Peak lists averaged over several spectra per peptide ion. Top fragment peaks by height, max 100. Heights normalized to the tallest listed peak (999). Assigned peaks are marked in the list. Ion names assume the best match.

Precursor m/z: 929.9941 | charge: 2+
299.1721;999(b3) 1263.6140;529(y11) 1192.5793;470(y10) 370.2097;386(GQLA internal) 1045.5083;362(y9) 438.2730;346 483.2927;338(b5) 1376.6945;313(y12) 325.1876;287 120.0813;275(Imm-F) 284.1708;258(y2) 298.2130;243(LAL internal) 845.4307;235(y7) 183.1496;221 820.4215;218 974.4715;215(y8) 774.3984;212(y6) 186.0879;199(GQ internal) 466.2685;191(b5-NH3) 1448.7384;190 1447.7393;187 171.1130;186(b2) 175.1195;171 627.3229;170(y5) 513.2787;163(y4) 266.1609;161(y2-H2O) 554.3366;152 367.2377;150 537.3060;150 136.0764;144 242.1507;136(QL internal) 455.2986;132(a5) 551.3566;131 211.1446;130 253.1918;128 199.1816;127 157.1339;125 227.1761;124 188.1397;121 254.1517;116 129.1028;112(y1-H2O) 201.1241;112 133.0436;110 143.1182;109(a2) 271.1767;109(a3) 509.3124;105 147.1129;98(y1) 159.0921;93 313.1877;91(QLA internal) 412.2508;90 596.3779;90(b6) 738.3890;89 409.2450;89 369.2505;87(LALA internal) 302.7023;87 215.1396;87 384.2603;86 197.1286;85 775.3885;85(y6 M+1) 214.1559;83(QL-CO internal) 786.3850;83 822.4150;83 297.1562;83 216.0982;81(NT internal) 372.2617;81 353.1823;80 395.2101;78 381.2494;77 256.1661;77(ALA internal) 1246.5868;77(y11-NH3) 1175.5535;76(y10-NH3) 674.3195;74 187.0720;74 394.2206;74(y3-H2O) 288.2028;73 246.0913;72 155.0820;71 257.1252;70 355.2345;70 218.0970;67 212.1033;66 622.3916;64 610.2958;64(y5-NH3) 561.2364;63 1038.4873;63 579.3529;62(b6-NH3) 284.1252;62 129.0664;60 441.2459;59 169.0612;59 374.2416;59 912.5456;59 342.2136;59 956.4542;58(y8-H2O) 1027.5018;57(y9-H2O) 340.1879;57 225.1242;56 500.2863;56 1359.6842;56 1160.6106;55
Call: LGQLALAFAEAFNTQHK [99%]
Modifications: none | Molecular formula: C85H131N23O24 | Theoretical neutral mass: 1857.9737 Da | Explained intensity: 55% | Bonds covered: 13 of 16 | Order taken from the database: L1-G2, L4-A5, T14-Q15

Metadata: The sample was prepared from Escherichia coli. Fragmentation by HCD.